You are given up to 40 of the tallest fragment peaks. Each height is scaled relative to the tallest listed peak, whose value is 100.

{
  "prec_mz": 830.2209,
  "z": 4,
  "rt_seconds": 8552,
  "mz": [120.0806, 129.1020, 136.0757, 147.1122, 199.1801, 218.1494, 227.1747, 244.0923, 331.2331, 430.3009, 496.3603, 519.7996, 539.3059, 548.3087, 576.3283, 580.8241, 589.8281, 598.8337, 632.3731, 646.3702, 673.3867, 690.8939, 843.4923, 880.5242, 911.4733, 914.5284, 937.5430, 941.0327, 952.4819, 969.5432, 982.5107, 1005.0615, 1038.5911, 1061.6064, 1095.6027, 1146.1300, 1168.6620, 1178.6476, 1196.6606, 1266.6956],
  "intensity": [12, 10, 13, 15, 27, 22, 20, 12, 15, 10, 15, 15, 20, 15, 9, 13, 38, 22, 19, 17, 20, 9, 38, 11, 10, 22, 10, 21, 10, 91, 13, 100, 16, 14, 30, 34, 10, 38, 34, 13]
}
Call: IILRPASEGTGTIAGGAMRPVLELAGIQDVIAK
Reliability: near certain
Formula: C146H253N41O44S
Monoisotopic mass: 3316.8541 Da
Bond coverage: 19 of 32
Measured neutral mass: 3316.854 Da
Residues whose order the peaks leave open: L3-R4, P5-E8, G16-E23, Q28-D29
Peak labels:
* 147.1122 = y1 +K
* 218.1494 = y2 +A
* 331.2331 = y3 +I
* 430.3009 = y4 +V
* 673.3867 = y6 +QD
* 843.4923 = y8 +GI
* 914.5284 = y9 +A
* 941.0327 = y18^2
* 969.5432 = y19^2 +G
* 1005.0615 = y20^2 +A
* 1061.6064 = y21^2 +I
* 227.1747 = b2 +II
* 496.3603 = b4 +LR
* 880.5242 = b8
* 937.5430 = b9 +G
* 1038.5911 = b10 +T
* 519.7996 = b10^2
* 1095.6027 = b11 +G
* 548.3087 = b11^2
* 1196.6606 = b12 +T
* 598.8337 = b12^2
* 690.8939 = b14^2 +IA
* 1146.1300 = b23^2
* 1266.6956 = b26^2 +LAG
* 129.1020 = y1-H2O
* 539.3059 = b11-H2O^2
* 1178.6476 = b12-H2O
* 589.8281 = b12-H2O^2
* 646.3702 = b13-H2O^2
* 199.1801 = a2
* 1168.6620 = a12
* 244.0923 = internal QD

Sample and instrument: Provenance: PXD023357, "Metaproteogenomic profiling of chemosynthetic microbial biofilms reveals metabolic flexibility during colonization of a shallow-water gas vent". Proteins extracted in Laemmli buffer with DTT, sonication, 95 °C, then urea; SDS-PAGE in-gel tryptic digest; label-free nanoLC-MS/MS on C18 with Q Exactive HF, data-dependent top-20 HCD; X!Tandem search against metagenomes. Recorded for this sample: organism: microbial mat metagenome (Epsilon- and Gammaproteobacteria); material: filamentous microbial biofilm; setting: shallow-water marine gas vent, about 3 m depth; extract: total protein, Laemmli buffer and urea, in-gel trypsin digest; method: label-free nanoLC-MS/MS, C18, Q Exactive HF, data-dependent acquisition. Proteins were cut into peptides with trypsin.